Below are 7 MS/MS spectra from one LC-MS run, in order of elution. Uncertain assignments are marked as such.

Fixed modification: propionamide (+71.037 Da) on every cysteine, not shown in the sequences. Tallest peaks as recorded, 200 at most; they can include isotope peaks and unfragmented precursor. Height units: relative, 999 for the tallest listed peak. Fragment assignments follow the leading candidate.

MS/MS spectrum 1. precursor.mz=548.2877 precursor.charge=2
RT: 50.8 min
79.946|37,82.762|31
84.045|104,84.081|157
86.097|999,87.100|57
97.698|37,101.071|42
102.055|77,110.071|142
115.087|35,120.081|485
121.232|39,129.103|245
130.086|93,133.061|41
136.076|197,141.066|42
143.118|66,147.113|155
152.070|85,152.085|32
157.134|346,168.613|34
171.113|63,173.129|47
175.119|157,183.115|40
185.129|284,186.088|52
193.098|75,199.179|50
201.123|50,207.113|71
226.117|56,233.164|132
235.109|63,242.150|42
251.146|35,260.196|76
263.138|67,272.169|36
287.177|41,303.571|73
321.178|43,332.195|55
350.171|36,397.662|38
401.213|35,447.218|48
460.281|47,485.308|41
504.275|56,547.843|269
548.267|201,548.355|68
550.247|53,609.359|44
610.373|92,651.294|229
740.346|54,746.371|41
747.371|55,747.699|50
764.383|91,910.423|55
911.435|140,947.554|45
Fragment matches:
147.113 → y(1) +K
321.178 → y(3) +SS
550.247 → y(5) +NN[Deamidated]
651.294 → y(6) +T
764.383 → y(7) +I
911.435 → y(8) +F
185.129 → b(2) +LA
332.195 → b(3) +F
129.103 → y(1)-H2O
130.086 → y(1)-NH3
746.371 → y(7)-H2O
447.218 → y(8)-H2O++
157.134 → a(2)
84.081 → immonium K-NH3
86.097 → immonium L/I
120.081 → immonium F
87.100 → immonium L/I 13C
Best hit: LAFITNN[Deamidated]SSK [0.60] / LAFITN[Deamidated]NSSK [0.35]

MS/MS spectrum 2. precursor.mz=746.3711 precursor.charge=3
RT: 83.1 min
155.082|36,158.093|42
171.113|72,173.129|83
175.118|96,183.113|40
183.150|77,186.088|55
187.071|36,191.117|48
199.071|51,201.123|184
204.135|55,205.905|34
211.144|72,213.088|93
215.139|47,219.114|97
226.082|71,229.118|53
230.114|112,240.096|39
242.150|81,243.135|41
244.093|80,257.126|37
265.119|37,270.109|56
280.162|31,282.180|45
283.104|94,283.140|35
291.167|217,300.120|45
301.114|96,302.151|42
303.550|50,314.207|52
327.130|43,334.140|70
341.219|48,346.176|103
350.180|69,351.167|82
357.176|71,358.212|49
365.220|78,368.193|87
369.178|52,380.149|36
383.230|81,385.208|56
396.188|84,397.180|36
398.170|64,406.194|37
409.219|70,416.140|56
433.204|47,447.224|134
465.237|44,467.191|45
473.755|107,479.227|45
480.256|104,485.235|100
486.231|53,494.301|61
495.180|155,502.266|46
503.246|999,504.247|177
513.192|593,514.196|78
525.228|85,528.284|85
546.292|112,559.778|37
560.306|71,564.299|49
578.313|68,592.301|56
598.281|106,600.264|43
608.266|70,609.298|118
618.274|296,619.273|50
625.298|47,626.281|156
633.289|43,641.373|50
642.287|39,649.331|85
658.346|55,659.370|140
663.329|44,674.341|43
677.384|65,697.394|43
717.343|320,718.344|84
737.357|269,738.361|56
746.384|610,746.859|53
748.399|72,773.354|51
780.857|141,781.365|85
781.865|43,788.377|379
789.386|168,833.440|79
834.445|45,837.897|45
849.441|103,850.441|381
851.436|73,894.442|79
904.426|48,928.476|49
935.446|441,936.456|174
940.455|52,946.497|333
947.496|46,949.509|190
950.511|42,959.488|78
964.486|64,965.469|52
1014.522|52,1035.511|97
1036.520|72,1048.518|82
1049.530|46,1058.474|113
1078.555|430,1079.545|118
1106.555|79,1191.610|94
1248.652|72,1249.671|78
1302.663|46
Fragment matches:
204.135 → y(2) +GK
291.167 → y(3) +S
406.194 → y(4) +D
503.246 → y(5) +P
618.274 → y(6) +D
717.343 → y(7) +V
788.377 → y(8) +A
935.446 → y(9) +F
1048.518 → y(10) +I
780.857 → y(16)++
201.123 → b(2) +VT
564.299 → b(5) +YSL
677.384 → b(6) +L
946.497 → b(9) +PGN[Deamidated]
1302.663 → b(13)
485.235 → y(5)-H2O
600.264 → y(6)-H2O
609.298 → y(12)-NH3++
183.113 → b(2)-H2O
346.176 → b(3)-H2O
433.204 → b(4)-H2O
546.292 → b(5)-H2O
659.370 → b(6)-H2O
928.476 → b(9)-H2O
173.129 → a(2)
244.093 → internal N[Deamidated]GA
270.109 → internal PGN[Deamidated]
300.120 → internal PDS
301.114 → internal GN[Deamidated]GA
314.207 → internal SLL
327.130 → internal PGN[Deamidated]G
357.176 → internal GADI
398.170 → internal PGN[Deamidated]GA
447.224 → internal ADIF
465.237 → internal TYSL
513.192 → internal PGN[Deamidated]GAD
504.247 → y(5) 13C
514.196 → internal PGN[Deamidated]GAD 13C
619.273 → y(6) 13C
718.344 → y(7) 13C
781.365 → y(16)++ 13C
781.865 → y(16)++ 13C2
789.386 → y(8) 13C
936.456 → y(9) 13C
947.496 → b(9) 13C
1049.530 → y(10) 13C
Best hit: VTYSLLPGN[Deamidated]GADIFAVDPDSGK [0.95]
Chemical formula: C100H153N23O35

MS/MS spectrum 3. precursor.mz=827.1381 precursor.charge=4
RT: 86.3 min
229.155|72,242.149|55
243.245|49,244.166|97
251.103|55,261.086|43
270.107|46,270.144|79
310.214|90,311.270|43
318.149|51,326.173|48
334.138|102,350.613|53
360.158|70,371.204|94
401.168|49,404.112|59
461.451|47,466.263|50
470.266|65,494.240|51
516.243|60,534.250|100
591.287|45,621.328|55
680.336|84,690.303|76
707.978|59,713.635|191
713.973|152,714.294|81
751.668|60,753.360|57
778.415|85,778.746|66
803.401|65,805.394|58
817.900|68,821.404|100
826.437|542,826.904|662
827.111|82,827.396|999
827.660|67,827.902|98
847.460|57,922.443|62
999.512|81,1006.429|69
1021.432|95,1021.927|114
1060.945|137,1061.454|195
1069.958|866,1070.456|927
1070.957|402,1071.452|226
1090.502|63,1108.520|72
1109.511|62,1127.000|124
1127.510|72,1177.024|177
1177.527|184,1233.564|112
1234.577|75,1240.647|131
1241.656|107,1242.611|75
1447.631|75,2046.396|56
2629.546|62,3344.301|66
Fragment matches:
371.204 → y(3) +SHK
1447.631 → y(12)
1021.432 → y(17)++
1069.958 → y(18)++ +P
713.635 → y(18)+++
1177.024 → y(20)++ +TL
1233.564 → y(21)++ +L
1090.502 → y(9)-H2O
1060.945 → y(18)-H2O++
1061.454 → y(18)-NH3++
334.138 → b(3)-H2O
534.250 → b(5)-H2O
821.404 → b(8)-H2O
251.103 → internal YS
401.168 → internal PSSE
713.973 → y(18)+++ 13C
1021.927 → y(17)++ 13C
1070.456 → y(18)++ 13C
1070.957 → y(18)++ 13C2
1071.452 → y(18)++ 13C3
1177.527 → y(20)++ 13C
Best hit: STYSLSSILTLPSSEYQSHDAYTCEVSHK at M+1 [0.90]
Chemical formula: C143H218N36O52S

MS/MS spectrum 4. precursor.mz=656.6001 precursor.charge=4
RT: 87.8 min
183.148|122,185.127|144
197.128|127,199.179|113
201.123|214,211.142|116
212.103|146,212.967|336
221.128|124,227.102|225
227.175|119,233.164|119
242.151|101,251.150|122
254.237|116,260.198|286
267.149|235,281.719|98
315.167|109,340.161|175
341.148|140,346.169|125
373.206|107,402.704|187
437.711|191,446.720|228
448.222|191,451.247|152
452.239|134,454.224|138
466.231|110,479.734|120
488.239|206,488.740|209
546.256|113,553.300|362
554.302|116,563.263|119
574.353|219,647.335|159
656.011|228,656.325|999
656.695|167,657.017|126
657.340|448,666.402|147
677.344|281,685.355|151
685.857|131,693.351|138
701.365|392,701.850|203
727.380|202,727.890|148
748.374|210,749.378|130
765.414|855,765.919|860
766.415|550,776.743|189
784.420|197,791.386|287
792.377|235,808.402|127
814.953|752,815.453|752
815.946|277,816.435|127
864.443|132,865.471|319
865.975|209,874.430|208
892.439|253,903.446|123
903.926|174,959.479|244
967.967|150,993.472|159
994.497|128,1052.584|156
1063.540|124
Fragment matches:
260.198 → y(2) +IK
574.353 → y(5) +SNL
765.414 → y(14)++
814.953 → y(15)++ +V
865.471 → y(16)++ +T
451.247 → b(3) +FFR
677.344 → b(5) +PE
791.386 → b(6) +N
892.439 → b(7) +T
446.720 → b(7)++
993.472 → b(8) +T
903.926 → b(16)++
967.967 → b(17)++ +Q
874.430 → b(7)-H2O
437.711 → b(7)-H2O++
488.239 → b(8)-H2O++
488.740 → b(8)-NH3++
267.149 → a(2)
864.443 → a(7)
315.167 → internal LSN
341.148 → internal PEN
765.919 → y(14)++ 13C
766.415 → y(14)++ 13C2
815.453 → y(15)++ 13C
865.975 → y(16)++ 13C
Best hit: FFRPENTTVSSRPSAEQLSNLIK at M+2 [0.90]
Chemical formula: C115H185N33O37

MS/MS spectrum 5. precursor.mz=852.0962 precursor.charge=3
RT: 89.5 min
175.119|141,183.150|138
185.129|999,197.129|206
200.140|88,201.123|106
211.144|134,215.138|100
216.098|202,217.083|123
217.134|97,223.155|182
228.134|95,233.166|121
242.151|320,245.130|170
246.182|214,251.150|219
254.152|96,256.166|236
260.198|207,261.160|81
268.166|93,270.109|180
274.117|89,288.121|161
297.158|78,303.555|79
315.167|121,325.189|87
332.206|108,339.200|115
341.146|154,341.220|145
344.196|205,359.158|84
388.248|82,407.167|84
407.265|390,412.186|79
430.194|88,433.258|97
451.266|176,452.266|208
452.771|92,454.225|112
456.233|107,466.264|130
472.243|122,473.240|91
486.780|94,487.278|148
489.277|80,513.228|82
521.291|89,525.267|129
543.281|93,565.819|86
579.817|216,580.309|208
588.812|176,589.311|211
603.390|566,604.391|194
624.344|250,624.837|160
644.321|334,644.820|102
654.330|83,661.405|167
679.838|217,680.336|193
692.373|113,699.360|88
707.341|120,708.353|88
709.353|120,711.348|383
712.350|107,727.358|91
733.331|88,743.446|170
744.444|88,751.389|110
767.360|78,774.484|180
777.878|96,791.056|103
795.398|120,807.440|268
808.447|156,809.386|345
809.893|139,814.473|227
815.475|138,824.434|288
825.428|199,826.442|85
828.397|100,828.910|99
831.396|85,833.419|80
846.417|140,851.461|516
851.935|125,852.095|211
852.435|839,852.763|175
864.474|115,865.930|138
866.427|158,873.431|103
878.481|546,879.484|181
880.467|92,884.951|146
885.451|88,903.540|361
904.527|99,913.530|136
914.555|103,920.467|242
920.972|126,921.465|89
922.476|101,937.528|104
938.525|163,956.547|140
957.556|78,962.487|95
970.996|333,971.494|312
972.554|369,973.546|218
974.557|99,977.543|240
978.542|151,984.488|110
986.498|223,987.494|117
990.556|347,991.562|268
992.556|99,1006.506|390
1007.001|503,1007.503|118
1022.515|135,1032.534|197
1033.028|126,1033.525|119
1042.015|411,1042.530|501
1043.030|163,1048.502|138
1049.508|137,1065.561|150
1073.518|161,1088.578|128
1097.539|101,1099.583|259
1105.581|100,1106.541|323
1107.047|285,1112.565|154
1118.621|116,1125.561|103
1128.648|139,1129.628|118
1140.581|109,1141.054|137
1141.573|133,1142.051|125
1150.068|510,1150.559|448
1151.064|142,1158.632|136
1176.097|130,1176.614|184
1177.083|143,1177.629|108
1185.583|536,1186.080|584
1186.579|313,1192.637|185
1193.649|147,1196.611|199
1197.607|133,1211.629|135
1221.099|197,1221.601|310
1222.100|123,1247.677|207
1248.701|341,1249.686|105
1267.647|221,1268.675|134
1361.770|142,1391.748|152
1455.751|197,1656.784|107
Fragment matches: no ion series assigned
Best hit: none found

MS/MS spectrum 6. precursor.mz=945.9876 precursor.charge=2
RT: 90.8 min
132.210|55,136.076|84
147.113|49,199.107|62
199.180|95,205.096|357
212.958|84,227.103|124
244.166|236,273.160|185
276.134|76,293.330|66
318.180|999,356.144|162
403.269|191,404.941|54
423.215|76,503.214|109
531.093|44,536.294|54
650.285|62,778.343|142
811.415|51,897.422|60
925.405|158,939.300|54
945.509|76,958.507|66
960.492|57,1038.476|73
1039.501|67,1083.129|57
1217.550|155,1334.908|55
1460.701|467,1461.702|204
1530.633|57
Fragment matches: no ion series assigned
Best hit: no peptide assigned

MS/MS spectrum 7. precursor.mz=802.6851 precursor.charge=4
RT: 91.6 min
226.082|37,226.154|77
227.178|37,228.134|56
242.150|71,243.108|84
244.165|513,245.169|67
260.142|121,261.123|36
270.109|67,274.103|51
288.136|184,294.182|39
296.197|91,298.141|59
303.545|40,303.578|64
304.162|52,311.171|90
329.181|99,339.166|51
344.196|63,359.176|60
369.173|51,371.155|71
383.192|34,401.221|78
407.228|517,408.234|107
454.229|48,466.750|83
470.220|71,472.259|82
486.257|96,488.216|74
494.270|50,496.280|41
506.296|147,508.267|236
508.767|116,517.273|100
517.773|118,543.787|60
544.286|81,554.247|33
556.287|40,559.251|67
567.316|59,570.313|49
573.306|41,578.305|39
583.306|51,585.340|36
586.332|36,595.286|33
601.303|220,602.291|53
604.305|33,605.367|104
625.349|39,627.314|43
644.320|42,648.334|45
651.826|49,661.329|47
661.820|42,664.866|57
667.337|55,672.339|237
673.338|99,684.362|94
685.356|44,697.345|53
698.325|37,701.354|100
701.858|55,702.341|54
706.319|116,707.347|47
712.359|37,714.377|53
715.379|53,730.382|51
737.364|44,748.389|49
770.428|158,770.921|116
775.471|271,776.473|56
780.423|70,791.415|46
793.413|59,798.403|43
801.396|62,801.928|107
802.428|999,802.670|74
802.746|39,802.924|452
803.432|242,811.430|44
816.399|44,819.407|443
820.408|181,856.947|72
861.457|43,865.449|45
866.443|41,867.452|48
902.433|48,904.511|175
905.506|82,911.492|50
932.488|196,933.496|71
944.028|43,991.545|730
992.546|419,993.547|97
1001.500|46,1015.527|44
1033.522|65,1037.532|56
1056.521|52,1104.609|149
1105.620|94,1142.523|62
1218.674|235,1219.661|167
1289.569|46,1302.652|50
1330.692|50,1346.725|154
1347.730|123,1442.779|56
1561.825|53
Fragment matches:
244.165 → y(2) +PK
407.228 → y(3) +Y
506.296 → y(4) +V
605.367 → y(5) +V
775.471 → y(7) +GL
904.511 → y(8) +E
991.545 → y(9) +S
496.280 → y(9)++
1218.674 → y(11) +NI
1346.725 → y(12) +Q
944.028 → y(17)++
288.136 → b(2) +IC
401.221 → b(3) +L
472.259 → b(4) +A
601.303 → b(5) +E
672.339 → b(6) +A
819.407 → b(7) +F
932.488 → b(8) +L
1033.522 → b(9) +T
226.154 → y(2)-H2O
664.866 → y(12)-H2O++
1442.779 → y(13)-NH3
1015.527 → b(9)-H2O
1302.652 → b(12)-H2O
260.142 → a(2)
573.306 → a(5)
791.415 → a(7)
802.428 → precursor++++
228.134 → internal LN
242.150 → internal LQ
243.108 → internal QN
261.123 → internal YP
274.103 → internal SEG
311.171 → internal LNT-H2O
329.181 → internal LNT
359.176 → internal CLA
488.216 → internal CLAE
245.169 → y(2) 13C
408.234 → y(3) 13C
673.338 → b(6) 13C
776.473 → y(7) 13C
820.408 → b(7) 13C
933.496 → b(8) 13C
992.546 → y(9) 13C
993.547 → y(9) 13C2
1347.730 → y(12) 13C
Best hit: ICLAEAFLTADTVLNTLQNISEGLVVYPK at M+1 [0.98]
Chemical formula: C145H236N34O45S

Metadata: Sample: Bos taurus. Digestion of the proteins employed trypsin. The instrument used was Q Exactive HF.